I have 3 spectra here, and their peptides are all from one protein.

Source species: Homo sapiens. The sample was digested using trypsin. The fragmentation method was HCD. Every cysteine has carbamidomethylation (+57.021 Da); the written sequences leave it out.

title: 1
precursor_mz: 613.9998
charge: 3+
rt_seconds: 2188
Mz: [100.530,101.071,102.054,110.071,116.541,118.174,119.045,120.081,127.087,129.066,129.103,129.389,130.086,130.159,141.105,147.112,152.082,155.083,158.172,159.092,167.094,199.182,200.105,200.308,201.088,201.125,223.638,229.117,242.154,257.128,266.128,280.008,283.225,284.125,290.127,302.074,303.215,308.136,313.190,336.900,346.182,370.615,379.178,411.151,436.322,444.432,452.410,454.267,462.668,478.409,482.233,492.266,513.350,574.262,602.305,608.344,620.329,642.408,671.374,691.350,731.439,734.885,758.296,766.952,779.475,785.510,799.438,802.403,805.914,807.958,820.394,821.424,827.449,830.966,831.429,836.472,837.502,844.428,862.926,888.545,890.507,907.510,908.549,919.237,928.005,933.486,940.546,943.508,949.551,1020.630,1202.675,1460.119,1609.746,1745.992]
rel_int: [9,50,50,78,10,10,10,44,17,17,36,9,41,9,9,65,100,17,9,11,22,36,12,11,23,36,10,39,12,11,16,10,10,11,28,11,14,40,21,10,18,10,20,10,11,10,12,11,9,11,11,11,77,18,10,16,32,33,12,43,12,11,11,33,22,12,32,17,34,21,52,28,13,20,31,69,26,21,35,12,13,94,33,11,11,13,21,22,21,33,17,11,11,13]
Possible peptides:
- (+42.01)-HQALQAEIAGHEPRIK	0.99
Identified fragments: 147.11 (y1); 513.35 (y4); 836.47 (y7); 907.51 (y8); 454.27 (y8²⁺); 830.97 (y15²⁺); 308.14 (b2); 379.18 (b3); 492.27 (b4); 691.35 (b6); 346.18 (b6²⁺); 820.39 (b7); 933.49 (b8); 129.10 (y1-H2O); 130.09 (y1-NH3); 313.19 (y5-NH3²⁺); 1202.68 (y11-H2O); 290.13 (b2-H2O); 602.31 (b5-H2O); 152.08 (a1); 101.07 (Q immonium); 102.05 (E immonium); 110.07 (H immonium)

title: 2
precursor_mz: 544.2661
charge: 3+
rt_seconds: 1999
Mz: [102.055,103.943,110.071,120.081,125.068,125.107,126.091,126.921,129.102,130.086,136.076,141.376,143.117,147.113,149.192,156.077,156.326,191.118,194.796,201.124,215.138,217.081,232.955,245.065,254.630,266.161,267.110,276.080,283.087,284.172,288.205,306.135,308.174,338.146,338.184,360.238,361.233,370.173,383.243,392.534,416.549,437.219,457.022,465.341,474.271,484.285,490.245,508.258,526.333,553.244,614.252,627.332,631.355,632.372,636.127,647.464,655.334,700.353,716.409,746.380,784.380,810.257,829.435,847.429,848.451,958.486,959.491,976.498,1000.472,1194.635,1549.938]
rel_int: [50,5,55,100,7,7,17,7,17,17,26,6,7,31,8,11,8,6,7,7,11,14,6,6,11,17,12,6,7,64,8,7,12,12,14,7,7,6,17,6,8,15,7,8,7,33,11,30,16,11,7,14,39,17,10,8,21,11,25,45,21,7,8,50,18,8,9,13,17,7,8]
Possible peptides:
- (+42.01)-KHEAFETDFTVHK	0.98
Identified fragments: 147.11 (y1); 284.17 (y2); 383.24 (y3); 484.29 (y4); 631.36 (y5); 746.38 (y6); 847.43 (y7); 308.17 (b2); 437.22 (b3); 508.26 (b4); 254.63 (b4²⁺); 129.10 (y1-H2O); 130.09 (y1-NH3); 266.16 (y2-H2O); 829.44 (y7-H2O); 490.25 (b4-H2O); 143.12 (a1); 201.12 (int TV); 217.08 (int TD); 267.11 (int HE); 338.15 (int HEA); 338.18 (int TVH); 102.06 (E immonium); 110.07 (H immonium); 120.08 (F immonium)

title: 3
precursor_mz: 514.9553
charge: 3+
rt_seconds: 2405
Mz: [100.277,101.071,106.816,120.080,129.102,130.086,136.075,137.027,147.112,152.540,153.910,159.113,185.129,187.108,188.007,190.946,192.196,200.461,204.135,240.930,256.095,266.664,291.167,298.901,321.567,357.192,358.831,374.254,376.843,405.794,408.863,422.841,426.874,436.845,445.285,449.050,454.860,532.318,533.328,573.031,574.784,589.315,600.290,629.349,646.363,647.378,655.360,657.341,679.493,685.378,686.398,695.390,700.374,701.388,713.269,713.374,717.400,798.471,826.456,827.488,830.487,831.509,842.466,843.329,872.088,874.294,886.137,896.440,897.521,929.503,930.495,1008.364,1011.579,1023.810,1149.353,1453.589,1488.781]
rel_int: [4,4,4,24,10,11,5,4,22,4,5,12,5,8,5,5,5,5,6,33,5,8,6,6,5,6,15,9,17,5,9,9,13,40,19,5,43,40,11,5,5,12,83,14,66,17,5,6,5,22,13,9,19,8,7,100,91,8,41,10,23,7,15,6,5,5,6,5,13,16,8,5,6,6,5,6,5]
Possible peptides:
- (+42.01)-RWSQLLANSAARK	0.99
Identified fragments: 147.11 (y1); 374.25 (y3); 445.29 (y4); 532.32 (y5); 266.66 (y5²⁺); 646.36 (y6); 717.40 (y7); 830.49 (y8); 600.29 (b4); 713.37 (b5); 357.19 (b5²⁺); 826.46 (b6); 129.10 (y1-H2O); 130.09 (y1-NH3); 700.37 (y7-NH3); 685.38 (a5); 185.13 (int LA); 101.07 (Q immonium)

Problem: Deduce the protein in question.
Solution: Spectrin alpha chain, non-erythrocytic 1 (SPTAN1, Q13813).